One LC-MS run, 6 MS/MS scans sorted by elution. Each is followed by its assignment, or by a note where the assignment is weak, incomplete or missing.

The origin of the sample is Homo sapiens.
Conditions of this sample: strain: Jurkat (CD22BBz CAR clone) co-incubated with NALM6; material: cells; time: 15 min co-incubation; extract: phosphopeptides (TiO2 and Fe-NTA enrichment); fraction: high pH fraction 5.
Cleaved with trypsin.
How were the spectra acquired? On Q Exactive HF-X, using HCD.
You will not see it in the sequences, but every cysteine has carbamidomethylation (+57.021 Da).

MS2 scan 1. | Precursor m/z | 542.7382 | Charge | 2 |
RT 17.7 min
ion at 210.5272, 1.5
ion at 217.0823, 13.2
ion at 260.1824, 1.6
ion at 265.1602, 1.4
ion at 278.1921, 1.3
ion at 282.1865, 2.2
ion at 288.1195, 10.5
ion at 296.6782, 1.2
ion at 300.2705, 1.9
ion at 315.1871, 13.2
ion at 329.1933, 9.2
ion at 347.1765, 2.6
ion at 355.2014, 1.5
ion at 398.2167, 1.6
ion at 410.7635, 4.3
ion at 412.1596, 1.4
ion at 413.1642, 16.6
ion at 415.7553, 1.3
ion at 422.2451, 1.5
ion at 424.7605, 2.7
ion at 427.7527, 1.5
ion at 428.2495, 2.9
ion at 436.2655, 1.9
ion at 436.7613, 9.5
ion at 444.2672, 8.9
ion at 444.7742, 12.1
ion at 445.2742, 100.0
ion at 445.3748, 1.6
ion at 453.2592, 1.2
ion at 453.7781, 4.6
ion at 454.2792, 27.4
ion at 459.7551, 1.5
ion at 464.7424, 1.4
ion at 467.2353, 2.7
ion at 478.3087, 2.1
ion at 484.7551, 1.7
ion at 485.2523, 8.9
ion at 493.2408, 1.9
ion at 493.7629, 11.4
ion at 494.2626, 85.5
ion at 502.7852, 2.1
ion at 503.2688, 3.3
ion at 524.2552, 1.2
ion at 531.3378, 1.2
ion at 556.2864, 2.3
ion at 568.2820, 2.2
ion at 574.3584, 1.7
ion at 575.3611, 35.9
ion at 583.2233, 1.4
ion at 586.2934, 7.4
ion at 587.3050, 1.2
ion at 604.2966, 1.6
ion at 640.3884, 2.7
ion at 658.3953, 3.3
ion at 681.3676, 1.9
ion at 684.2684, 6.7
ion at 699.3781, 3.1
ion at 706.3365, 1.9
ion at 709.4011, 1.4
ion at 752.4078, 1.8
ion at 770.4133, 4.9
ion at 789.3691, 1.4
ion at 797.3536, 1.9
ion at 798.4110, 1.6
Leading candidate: TDALTSS[Phospho]PGR
Assignment confidence: medium
Competing matches: TDALTS[Phospho]SPGR (very low)
Precursor neutral mass: 1083.462 Da
Matched peaks, assuming the first: 217.08 b2, 288.12 b3, 329.19 y3, 398.22 y4-H3PO4, 485.25 y5-H3PO4, 583.22 y5, 586.29 y6-H3PO4, 684.27 y6, 699.38 y7-H3PO4, 770.41 y8-H3PO4, 797.35 y7

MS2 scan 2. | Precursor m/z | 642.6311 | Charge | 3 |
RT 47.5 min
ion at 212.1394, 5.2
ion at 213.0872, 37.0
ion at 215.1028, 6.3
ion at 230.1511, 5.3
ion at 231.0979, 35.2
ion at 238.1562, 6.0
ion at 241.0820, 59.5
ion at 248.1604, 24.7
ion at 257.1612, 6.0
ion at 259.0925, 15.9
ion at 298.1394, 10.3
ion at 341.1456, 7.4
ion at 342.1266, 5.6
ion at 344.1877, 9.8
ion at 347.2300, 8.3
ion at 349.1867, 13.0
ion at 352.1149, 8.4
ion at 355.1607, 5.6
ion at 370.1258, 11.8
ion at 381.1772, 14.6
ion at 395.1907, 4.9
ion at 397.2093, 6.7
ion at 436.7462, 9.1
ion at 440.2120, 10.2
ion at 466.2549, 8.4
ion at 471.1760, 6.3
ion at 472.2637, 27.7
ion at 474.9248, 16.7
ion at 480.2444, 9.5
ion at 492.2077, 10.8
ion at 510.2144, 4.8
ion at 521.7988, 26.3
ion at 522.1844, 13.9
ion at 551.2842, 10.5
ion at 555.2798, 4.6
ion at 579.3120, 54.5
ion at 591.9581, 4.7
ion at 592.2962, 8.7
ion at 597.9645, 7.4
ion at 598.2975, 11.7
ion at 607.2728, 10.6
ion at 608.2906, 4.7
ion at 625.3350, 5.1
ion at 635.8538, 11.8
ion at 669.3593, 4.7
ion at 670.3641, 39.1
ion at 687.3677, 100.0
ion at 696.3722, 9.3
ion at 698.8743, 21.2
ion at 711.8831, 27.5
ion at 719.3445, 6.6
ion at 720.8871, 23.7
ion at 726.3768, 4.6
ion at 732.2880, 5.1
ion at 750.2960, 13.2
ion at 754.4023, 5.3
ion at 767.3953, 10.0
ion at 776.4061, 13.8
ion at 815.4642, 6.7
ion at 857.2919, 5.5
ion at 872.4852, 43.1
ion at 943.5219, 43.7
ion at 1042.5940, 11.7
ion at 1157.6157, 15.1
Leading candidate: EEETS[Phospho]IDVAGKPNEVTK
Assignment confidence: high
PTMs: phosphorylation on S5; Calculated monoisotopic mass: 1924.8667 Da; Error: +2.5 ppm; Precursor neutral mass: 1924.871 Da
Matched peaks: 215.10 internal-DV, 230.15 y2-H2O, 231.10 a2, 241.08 b2-H2O, 248.16 y2, 257.16 internal-AGK, 259.09 b2, 341.15 internal-PNE, 344.19 y6^2, 347.23 y3, 370.13 b3-H2O, 436.75 y8^2, 440.21 internal-PNEV, 471.18 b4-H2O, 472.26 y9^2, 521.80 y10^2, 579.31 y11^2, 635.85 y12^2, 669.36 y6-H2O, 670.36 y13-H3PO4^2, 687.37 y6, 720.89 y14-H3PO4^2, 815.46 y7, 872.49 y8, 943.52 y9, 1042.59 y10, 1157.62 y11

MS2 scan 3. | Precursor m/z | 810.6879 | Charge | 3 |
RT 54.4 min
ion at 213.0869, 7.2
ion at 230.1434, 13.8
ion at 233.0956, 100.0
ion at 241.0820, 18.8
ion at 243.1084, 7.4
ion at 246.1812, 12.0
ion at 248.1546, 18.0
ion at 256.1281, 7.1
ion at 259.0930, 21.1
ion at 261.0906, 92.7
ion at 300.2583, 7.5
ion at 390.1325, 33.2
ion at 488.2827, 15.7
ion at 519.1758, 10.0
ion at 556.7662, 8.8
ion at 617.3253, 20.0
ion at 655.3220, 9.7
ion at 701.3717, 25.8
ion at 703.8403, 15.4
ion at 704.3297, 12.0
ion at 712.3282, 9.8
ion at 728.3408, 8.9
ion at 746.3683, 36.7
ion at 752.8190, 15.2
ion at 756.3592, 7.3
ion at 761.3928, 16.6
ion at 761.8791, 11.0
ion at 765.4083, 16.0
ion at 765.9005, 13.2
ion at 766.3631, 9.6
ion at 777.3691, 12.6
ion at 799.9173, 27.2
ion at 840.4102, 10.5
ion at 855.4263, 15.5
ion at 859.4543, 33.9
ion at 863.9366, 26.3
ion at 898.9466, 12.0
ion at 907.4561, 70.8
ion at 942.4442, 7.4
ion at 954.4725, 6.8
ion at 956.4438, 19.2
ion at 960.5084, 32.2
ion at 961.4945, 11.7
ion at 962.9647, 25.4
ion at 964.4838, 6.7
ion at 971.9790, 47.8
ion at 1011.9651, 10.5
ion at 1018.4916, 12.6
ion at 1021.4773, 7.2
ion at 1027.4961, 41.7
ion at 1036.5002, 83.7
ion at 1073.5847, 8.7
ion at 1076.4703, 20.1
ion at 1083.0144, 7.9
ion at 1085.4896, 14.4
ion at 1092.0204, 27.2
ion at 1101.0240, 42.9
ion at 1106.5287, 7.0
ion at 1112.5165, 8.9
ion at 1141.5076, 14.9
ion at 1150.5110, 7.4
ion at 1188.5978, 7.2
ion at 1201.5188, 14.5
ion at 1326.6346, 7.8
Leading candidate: MEEESQS[Phospho]QGRDLTLEENQVK
Assignment confidence: high
PTMs: phosphorylation on S7; Calculated monoisotopic mass: 2429.0418 Da; Error: +0.0 ppm; Precursor neutral mass: 2429.042 Da
Matched peaks: 233.10 a2, 241.08 internal-EE-H2O, 243.11 internal-NQ, 246.18 y2, 259.09 internal-EE, 261.09 b2, 390.13 b3, 488.28 y4, 519.18 b4, 617.33 y5, 701.37 y12^2, 746.37 y6, 799.92 y14-H3PO4^2, 859.45 y7, 863.94 y15-H3PO4^2, 907.46 y16-H3PO4^2, 956.44 y16^2, 960.51 y8, 971.98 y17-H3PO4^2, 1011.97 y17-H2O^2, 1036.50 y18-H3PO4^2, 1073.58 y9, 1085.49 y18^2, 1101.02 y19-H3PO4^2

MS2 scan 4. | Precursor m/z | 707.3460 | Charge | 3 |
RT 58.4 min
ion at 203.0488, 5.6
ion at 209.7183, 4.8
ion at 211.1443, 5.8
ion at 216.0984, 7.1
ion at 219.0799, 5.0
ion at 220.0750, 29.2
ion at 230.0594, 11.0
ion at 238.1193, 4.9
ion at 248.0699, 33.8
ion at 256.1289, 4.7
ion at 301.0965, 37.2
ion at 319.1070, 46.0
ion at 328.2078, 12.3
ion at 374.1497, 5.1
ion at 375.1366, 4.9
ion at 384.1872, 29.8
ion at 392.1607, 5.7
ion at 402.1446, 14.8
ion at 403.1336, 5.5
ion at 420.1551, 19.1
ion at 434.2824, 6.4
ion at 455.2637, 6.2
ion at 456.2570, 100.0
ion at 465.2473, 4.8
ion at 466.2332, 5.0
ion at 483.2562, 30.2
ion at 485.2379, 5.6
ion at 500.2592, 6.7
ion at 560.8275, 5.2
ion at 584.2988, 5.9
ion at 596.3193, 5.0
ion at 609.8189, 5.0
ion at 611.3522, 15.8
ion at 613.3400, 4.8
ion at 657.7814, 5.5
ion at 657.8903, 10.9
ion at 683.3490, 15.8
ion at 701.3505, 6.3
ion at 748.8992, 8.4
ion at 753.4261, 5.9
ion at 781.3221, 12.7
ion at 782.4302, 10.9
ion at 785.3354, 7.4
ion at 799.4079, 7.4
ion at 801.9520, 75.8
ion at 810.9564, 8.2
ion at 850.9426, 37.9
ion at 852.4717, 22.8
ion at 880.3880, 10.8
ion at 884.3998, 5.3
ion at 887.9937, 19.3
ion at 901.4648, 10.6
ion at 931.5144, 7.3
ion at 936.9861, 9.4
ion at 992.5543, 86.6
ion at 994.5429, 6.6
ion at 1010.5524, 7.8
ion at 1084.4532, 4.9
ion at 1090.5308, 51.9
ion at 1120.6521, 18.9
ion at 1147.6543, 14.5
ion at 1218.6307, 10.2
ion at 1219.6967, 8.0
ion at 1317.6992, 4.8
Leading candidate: CSATPSAQVKPIVSAS[Phospho]PPSR
Assignment confidence: fairly high
Competing matches: CSATPSAQVKPIVS[Phospho]ASPPSR (very low)
PTMs: phosphorylation on S16; Calculated monoisotopic mass: 2119.0133 Da; Error: +1.4 ppm; Precursor neutral mass: 2119.016 Da
Matched peaks, assuming the first: 211.14 internal-PI, 220.08 a2, 230.06 b2-H2O, 238.12 internal-PSA-H2O, 248.07 b2, 256.13 internal-PSA, 301.10 b3-H2O, 319.11 b3, 384.19 internal-PSAQ, 392.16 a4, 402.14 b4-H2O, 420.16 b4, 456.26 y4, 483.26 internal-PSAQV, 560.83 y11-H3PO4^2, 596.32 y6-H3PO4, 609.82 y11^2, 611.35 internal-PSAQVK, 683.35 y7-H3PO4, 701.35 p-H2O^3, 753.43 y15-H3PO4^2, 781.32 y7, 801.95 y16-H3PO4^2, 850.94 y16^2, 852.47 y17-H3PO4^2, 880.39 y8, 884.40 b9-H2O, 887.99 y18-H3PO4^2, 901.46 y17^2, 931.51 y19-H3PO4^2, 936.99 y18^2, 992.55 y10-H3PO4, 1090.53 y10, 1120.65 y11-H3PO4, 1218.63 y11, 1317.70 y12

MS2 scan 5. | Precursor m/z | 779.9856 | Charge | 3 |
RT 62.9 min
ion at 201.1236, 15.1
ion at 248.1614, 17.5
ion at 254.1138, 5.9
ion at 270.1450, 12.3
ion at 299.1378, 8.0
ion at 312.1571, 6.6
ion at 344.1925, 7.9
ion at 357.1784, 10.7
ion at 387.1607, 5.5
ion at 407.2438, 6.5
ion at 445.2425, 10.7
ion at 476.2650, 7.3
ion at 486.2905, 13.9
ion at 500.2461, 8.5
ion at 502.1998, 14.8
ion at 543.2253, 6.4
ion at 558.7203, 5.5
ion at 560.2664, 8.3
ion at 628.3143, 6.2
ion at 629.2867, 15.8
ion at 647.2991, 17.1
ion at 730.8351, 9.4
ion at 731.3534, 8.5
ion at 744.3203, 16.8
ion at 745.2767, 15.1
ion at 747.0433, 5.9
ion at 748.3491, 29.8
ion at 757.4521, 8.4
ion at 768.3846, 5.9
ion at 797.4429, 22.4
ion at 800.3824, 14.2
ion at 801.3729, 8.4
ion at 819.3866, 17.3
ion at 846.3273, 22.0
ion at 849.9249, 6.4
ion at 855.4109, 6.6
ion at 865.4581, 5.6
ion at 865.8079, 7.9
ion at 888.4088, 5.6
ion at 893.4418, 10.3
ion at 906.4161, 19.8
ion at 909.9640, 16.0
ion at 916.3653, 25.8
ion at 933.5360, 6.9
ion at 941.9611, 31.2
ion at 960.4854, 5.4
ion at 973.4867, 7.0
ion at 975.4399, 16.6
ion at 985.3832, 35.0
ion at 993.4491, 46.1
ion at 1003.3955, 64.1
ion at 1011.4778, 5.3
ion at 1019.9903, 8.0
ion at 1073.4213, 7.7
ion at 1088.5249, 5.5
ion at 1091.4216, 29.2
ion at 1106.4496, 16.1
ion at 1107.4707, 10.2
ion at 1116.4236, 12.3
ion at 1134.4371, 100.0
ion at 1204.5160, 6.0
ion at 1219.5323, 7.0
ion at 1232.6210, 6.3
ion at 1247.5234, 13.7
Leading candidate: RDDIEDGDSMISSATSDTGS[Phospho]AK
Assignment confidence: fairly high
Competing matches: RDDIEDGDSMISSATSDT[Phospho]GSAK (very low)
PTMs: phosphorylation on S20; Calculated monoisotopic mass: 2336.9315 Da; Error: +1.5 ppm; Precursor neutral mass: 2336.935 Da
Matched peaks, assuming the first: 201.12 y2-NH3, 344.19 y4-H3PO4, 387.16 b3, 445.24 y5-H3PO4, 500.25 b4, 502.20 b9^2, 543.23 y5, 558.72 b10-H2O^2, 560.27 y6-H3PO4, 629.29 b5, 647.30 y7-H3PO4, 744.32 b6, 745.28 y7, 748.35 y8-H3PO4, 819.39 y9-H3PO4, 846.33 y8, 906.42 y10-H3PO4, 916.37 b8, 985.38 b9-H2O, 993.45 y11-H3PO4, 1003.40 b9, 1073.42 y11-H2O, 1091.42 y11, 1106.45 a10, 1116.42 b10-H2O, 1134.44 b10, 1204.52 y12, 1219.53 a11, 1247.52 b11

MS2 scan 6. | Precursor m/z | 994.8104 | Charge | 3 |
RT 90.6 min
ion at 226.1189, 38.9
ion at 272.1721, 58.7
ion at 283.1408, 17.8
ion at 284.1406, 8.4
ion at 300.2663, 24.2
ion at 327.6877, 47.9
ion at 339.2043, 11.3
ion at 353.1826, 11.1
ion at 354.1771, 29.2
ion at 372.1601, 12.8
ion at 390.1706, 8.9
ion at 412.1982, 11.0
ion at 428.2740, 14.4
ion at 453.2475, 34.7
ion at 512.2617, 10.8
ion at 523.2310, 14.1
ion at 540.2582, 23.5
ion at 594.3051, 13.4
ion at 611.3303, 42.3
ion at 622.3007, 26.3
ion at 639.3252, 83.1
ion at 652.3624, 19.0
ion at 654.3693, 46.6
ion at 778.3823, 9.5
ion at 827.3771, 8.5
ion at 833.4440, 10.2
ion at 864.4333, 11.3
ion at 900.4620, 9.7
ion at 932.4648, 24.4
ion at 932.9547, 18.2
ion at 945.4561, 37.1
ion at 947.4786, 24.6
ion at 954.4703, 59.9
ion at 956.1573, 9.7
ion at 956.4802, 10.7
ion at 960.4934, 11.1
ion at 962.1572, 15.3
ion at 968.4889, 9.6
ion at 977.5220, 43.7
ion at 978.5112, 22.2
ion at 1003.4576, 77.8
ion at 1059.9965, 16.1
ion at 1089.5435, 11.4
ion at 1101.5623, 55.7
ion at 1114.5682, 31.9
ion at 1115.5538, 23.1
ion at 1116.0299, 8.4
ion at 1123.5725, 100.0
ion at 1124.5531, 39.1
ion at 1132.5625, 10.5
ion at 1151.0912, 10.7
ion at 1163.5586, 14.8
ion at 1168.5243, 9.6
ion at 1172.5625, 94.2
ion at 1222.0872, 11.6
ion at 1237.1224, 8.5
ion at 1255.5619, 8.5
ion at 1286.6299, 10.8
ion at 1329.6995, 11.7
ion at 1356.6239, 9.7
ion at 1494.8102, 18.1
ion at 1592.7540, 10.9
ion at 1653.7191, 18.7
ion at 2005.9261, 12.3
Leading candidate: WPQGAVPQLPPSAPATSEMTTT[Phospho]PERPR
Assignment confidence: low
Competing matches: WPQGAVPQLPPSAPATS[Phospho]EMTTTPERPR (very low); WPQGAVPQLPPSAPATSEMT[Phospho]TTPERPR (very low); WPQGAVPQLPPSAPATSEMTT[Phospho]TPERPR (very low)
Precursor neutral mass: 2981.409 Da
Matched peaks, assuming the first: 226.12 internal-PQ, 272.17 y2, 283.14 internal-PQG, 284.14 b2, 327.69 y5^2, 339.20 internal-PQL, 353.18 internal-PPSA, 354.18 internal-PQGA, 412.20 b3, 428.27 y3, 453.25 internal-PQGAV, 512.26 a5, 523.23 b5-NH3, 540.26 b5, 611.33 a6, 622.30 b6-NH3, 639.33 b6, 654.37 y5, 778.38 y14-H3PO4^2, 827.38 y14^2, 864.43 b8, 954.47 y18-H3PO4^2, 960.49 b9-NH3, 962.16 p-H3PO4^3, 977.52 b9, 1003.46 y18^2, 1060.00 y19^2, 1123.57 y21-H3PO4^2, 1163.56 y21-H2O^2, 1168.52 y9, 1172.56 y21^2, 1222.09 y22^2, 1237.12 y24-H3PO4^2, 1286.63 y11-H3PO4, 1329.70 b13, 1653.72 y14, 2005.93 y18